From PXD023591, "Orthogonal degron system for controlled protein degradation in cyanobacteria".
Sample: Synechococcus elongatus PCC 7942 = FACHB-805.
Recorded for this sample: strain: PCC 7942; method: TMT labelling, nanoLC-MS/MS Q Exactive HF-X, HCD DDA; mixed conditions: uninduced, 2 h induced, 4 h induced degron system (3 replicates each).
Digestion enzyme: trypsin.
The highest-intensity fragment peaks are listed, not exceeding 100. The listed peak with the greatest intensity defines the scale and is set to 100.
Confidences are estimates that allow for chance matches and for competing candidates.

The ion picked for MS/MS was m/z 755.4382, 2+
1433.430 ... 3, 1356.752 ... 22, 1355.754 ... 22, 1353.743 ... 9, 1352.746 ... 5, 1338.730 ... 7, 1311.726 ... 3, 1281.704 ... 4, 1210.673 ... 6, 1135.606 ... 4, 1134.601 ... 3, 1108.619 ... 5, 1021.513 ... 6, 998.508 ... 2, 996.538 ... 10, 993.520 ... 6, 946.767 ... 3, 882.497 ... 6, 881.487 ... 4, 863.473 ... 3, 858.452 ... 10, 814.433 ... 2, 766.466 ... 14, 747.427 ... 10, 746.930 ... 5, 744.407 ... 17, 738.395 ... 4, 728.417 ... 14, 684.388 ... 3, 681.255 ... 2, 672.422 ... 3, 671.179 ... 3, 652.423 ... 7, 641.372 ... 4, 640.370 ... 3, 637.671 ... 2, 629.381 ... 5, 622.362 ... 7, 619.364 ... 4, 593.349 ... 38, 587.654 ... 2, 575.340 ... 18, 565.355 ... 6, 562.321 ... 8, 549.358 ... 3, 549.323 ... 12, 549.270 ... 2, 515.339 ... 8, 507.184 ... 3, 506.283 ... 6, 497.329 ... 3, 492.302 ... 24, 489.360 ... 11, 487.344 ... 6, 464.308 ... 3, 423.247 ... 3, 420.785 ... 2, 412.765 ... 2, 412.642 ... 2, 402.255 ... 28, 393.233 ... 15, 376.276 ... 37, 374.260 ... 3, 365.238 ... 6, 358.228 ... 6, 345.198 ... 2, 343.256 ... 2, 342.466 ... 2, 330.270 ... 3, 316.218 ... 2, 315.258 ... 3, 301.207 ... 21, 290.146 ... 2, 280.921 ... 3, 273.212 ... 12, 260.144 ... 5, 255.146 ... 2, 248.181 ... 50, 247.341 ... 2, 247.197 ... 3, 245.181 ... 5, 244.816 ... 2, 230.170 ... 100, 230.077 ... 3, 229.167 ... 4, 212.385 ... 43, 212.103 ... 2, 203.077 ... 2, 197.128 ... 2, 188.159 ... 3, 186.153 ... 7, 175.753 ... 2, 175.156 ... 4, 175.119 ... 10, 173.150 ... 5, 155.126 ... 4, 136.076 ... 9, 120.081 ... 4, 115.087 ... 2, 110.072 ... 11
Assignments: 376.276 y1 +K[TMT6plex], 489.360 y2 +L, 652.423 y3 +Y, 766.466 y4 +N, 881.487 y5 +D, 1108.619 y7 +IN, 301.207 b1 +[TMT6plex]-A, 402.255 b2 +T, 515.339 b3 +I, 629.381 b4 +N, 744.407 b5 +D, 858.452 b6 +N, 1021.513 b7 +Y, 1134.601 b8 +L, 497.329 b3-H2O, 273.212 a1, 374.260 a2, 487.344 a3, 993.520 a7, 746.930 precursor-NH3++, 507.184 int NDNY, 136.076 imm. Y, 230.170 intact tag, 1135.606 b8 M+1
Plausible peptides:
1. [TMT6plex]-ATINDNYLK[TMT6plex] | 99%
Mods: a TMT 6/10/11-plex tag on the N-terminus and a TMT 6/10/11-plex tag on K9
Molecular formula: C62[13C]8H114N14[15N]2O20
Error: +0.9 ppm
Matched intensity: 38%
Cleavages seen: 8 of 8
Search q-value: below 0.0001
Measured neutral mass: 1508.862 Da